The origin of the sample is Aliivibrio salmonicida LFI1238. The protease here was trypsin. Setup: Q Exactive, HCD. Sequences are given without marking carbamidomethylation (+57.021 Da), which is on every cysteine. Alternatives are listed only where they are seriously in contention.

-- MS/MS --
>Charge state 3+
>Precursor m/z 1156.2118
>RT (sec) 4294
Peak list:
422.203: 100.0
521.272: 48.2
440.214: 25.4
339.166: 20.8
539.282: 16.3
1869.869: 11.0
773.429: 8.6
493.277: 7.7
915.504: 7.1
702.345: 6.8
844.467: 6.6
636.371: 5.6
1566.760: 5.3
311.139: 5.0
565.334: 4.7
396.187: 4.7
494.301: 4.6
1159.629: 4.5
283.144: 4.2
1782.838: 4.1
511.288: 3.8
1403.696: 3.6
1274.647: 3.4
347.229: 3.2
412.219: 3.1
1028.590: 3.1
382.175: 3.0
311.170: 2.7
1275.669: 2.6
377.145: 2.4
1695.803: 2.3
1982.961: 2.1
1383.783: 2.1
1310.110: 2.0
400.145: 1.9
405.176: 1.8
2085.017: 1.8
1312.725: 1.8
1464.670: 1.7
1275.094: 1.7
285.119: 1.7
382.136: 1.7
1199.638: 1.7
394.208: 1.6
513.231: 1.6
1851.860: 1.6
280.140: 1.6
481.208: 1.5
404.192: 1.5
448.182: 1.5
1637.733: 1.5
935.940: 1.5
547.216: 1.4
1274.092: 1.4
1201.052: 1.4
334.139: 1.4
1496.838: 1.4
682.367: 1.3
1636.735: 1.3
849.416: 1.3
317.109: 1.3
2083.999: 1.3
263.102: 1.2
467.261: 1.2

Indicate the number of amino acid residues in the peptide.
31 residues.

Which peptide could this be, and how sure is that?
[Gln->pyro-Glu]-QVQTVYFAFDNSTISSEYEDMLAAHAAFLSK
How sure: 0.99

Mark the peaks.
b(4)-H2O 422.203
b(5)-H2O 521.272
b(4) 440.214
b(3) 339.166
b(5) 539.282
y(17) 1869.869
y(7) 773.429
y(9) 915.504
b(6) 702.345
y(8) 844.467
y(6) 636.371
y(14) 1566.760
int. YF 311.139
y(5) 565.334
y(4) 494.301
y(11) 1159.629
int. YF-CO 283.144
y(16) 1782.838
a(5) 511.288
y(13) 1403.696
y(12) 1274.647
y(3) 347.229
a(4) 412.219
y(10) 1028.590
int. YFA 382.175
a(3) 311.170
int. FDN 377.145
y(15) 1695.803
y(18) 1982.961
y(19) 13C 2085.017
y(26) 2+ 1464.670
y(17)-H2O 1851.860
int. AAH 280.140
int. FAFD 481.208
int. AFDN 448.182
y(23) 2+ 1274.092
int. AFD 334.139
b(7) 849.416
int. DNS 317.109
y(19) 2083.999
int. FD 263.102

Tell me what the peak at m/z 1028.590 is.
The peak at m/z 1028.590 belongs to y(10), i.e. the last 10 residues (LAAHAAFLSK), charge 1+.

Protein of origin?
Peptidoglycan-associated lipoprotein (pal, B6EGK4), residues 79 to 109.

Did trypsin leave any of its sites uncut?
It has none.

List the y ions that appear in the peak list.
y3, y4, y5, y6, y7, y8, y9, y10, y11, y12, y13, y14, y15, y16, y17, y18, y19, y23 and y26.